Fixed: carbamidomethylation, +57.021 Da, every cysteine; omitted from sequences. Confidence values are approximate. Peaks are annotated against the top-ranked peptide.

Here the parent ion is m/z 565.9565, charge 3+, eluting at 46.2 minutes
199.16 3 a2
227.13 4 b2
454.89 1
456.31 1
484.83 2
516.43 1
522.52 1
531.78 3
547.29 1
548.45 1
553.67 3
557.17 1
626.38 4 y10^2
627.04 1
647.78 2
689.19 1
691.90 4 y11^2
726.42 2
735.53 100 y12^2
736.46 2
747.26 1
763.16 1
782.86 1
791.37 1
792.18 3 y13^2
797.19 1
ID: LISMLDDLEAKYER
Estimated confidence: 90%
Elemental formula: C74H122N18O25S; Monoisotopic mass: 1694.8549 Da; Precursor mass error: -4.3 ppm; Matched intensity: 80%; Protein: Uncharacterized protein YfjT (yfjT, O35041); Organism: Bacillus subtilis; Order not shown by the fragments: L5-R14

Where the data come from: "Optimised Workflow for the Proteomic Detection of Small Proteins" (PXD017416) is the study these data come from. Sample origin: Bacillus subtilis subsp. subtilis str. 168. Sample details: strain: 168 trp+; material: cells (intracellular proteins); extract: Arg-C digest; method: LTQ Orbitrap Elite, CID. How were the ions fragmented? By CID. Fragment masses are of low resolution, good to about 0.5 m/z.